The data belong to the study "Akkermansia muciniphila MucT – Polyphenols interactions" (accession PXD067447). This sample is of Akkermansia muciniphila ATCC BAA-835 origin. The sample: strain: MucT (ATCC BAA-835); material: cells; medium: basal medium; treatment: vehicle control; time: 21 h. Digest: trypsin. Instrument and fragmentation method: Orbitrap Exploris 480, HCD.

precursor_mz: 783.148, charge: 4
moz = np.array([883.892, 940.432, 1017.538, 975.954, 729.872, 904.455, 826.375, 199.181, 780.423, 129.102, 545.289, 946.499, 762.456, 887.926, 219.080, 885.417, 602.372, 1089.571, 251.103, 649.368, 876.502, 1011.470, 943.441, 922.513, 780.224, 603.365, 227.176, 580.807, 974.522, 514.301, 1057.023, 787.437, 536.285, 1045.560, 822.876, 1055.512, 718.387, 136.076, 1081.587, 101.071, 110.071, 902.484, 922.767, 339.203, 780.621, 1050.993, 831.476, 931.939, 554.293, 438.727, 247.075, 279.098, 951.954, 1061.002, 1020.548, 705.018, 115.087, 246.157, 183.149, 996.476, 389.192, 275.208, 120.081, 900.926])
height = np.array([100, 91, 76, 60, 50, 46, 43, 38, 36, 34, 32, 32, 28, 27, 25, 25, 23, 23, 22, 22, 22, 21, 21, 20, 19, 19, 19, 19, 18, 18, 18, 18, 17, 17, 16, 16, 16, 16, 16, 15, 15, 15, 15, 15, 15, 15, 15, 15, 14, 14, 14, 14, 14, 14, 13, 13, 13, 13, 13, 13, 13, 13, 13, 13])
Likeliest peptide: DYVIRQELPLQSNDPMNAVDLDTAQKR
P(correct): 90%
Explained intensity: 29%
Protein match: Outer membrane protein assembly factor BamA (Amuc_1053, B2UQZ4)
Location: 412-438
Organism: Akkermansia muciniphila
Precursor neutral mass: 3128.563 Da
Order not shown by the fragments: D1-Y2, V3-E7, P9-L10, S12-D14, P15-A18, T23-R27
Labelled peaks: 101.071 [immonium Q], 136.076 [immonium Y], 251.103 [a2], 279.098 [b2], 339.203 [int PLQ], 603.365 [y5], 705.018 [y19+++], 718.387 [y6], 729.872 [y13++], 831.476 [y7], 887.926 [y16++], 904.455 [b7], 943.441 [y17-NH3++], 946.499 [y8], 951.954 [y17++], 1017.538 [b8], 1045.560 [y9], 1057.023 [y19++]